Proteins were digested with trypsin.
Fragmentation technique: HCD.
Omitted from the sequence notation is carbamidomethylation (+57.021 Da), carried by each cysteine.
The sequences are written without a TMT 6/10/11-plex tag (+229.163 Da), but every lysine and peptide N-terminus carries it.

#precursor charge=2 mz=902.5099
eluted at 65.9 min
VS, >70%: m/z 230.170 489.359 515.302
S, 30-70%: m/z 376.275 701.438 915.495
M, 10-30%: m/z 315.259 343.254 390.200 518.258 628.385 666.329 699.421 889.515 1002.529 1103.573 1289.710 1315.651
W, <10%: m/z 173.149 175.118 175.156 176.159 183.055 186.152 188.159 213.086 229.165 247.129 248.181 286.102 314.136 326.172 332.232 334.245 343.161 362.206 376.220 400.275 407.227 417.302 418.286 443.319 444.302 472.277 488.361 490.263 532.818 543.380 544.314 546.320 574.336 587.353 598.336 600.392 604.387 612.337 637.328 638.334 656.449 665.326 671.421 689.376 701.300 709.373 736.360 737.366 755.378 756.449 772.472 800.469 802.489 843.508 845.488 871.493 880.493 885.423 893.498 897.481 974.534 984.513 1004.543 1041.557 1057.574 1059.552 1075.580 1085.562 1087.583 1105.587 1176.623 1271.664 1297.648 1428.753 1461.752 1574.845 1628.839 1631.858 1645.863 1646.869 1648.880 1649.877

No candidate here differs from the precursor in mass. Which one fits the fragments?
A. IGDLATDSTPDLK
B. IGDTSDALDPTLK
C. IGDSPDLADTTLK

A
Ion matches (b and y): 21 for A, 11 for B and 9 for C.

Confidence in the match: secure
Peak identities: y_1 376.275, y_2 489.359, y_3 604.387, y_4 701.438, y_5 802.489, y_6 889.515, y_7 1004.543, y_8 1105.587, y_9 1176.623, y_10 1289.710, y_12 1461.752, b_1 343.254, b_2 400.275, b_3 515.302, b_4 628.385, b_5 699.421, b_6 800.469, b_7 915.495, b_8 1002.529, b_9 1103.573, b_11 1315.651, y_3-17 587.353, y_8-18 1087.583, b_7-18 897.481, b_8-18 984.513, b_9-18 1085.562, b_11-18 1297.648, a_1 315.259, a_4 600.392, a_6 772.472, a_8 974.534, a_9 1075.580, prec-18^2 893.498, int PD 213.086, int TPD 314.136, int PDL 326.172, cleaved tag 230.170